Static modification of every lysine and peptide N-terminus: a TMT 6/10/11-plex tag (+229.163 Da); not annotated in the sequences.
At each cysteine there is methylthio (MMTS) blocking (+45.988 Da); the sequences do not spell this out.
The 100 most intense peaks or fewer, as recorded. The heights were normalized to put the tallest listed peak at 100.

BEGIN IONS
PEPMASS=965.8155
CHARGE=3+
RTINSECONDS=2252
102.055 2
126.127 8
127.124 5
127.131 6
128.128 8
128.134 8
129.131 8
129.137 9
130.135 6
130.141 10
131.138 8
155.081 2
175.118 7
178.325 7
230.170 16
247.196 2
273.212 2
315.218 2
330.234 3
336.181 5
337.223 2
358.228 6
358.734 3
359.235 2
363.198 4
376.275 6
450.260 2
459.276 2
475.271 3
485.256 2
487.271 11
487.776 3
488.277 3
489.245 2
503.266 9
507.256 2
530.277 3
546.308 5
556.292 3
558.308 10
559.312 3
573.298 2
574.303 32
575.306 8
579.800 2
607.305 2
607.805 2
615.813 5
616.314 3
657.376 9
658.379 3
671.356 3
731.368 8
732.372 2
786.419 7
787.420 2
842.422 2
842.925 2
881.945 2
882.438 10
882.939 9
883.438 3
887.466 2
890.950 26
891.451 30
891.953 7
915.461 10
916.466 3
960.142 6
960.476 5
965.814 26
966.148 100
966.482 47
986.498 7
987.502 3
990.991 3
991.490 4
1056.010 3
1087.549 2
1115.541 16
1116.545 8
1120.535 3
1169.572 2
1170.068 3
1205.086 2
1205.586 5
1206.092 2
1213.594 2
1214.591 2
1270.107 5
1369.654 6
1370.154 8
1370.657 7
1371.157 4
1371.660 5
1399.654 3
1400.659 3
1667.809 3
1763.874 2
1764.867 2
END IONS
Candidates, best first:
  QEAVEEAEPPGLGEGAQSRPAAESTR	0.99
PTMs: only the fixed ones; Formula: C117[13C]4H196N35[15N]O46; Theoretical neutral mass: 2894.4209 Da; Precursor mass error: +1.3 ppm; Explained intensity: 57%; Cleavages seen: 14 of 25; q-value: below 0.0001; Source protein: 5'-AMP-activated protein kinase subunit gamma-3 (Prkag3, Q8BGM7); Position in protein: 62-87; Order not shown by the fragments: P10-E14, G15-S18, P20-E23, S24-T25
Ion assignments: 175.12 [y1], 363.20 [y3], 731.37 [y7], 887.47 [y8], 615.81 [y12++], 842.42 [y17++], 890.95 [y18++], 990.99 [y20++], 1169.57 [y23++], 1205.09 [y24++], 358.23 [b1], 487.27 [b2], 558.31 [b3], 657.38 [b4], 786.42 [b5], 915.46 [b6], 986.50 [b7], 1115.54 [b8], 1213.59 [y12-NH3], 607.31 [y12-NH3++], 1399.65 [y14-NH3], 1763.87 [y18-NH3], 881.95 [y18-H2O++], 882.44 [y18-NH3++], 330.23 [a1], 459.28 [a2], 1087.55 [a8], 960.14 [parent-NH3+++], 965.81 [parent+++], 155.08 [PG internal], 102.06 [imm E], 230.17 [cleaved tag], 126.13 [tag reporter], 127.12 [tag reporter], 127.13 [tag reporter], 128.13 [tag reporter], 128.13 [tag reporter], 129.13 [tag reporter], 129.14 [tag reporter], 130.14 [tag reporter], 130.14 [tag reporter], 131.14 [tag reporter], 359.24 [b1 iso1], 488.28 [b2 iso1], 559.31 [b3 iso1], 607.81 [y12-NH3++ iso1], 616.31 [y12++ iso1], 658.38 [b4 iso1], 732.37 [y7 iso1], 787.42 [b5 iso1], 842.93 [y17++ iso1], 882.94 [y18-NH3++ iso1], 883.44 [y18-NH3++ iso2], 891.45 [y18++ iso1], 891.95 [y18++ iso2], 916.47 [b6 iso1], 960.48 [parent-NH3+++ iso1], 987.50 [b7 iso1], 991.49 [y20++ iso1], 1116.55 [b8 iso1], 1170.07 [y23++ iso1], 1214.59 [y12-NH3 iso1], 1400.66 [y14-NH3 iso1], 1764.87 [y18-NH3 iso1]

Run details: Sampled organism(s): Mus musculus. Recorded for this sample: strain: C57BL/6J; material: quadriceps muscle; extract: TiO2 phosphopeptide enrichment (acetyl-lysine flow-through); sex: female; mixed groups: young, aged, aged + Corylin, pooled reference. The protease here was trypsin. Measured on Orbitrap Fusion Lumos.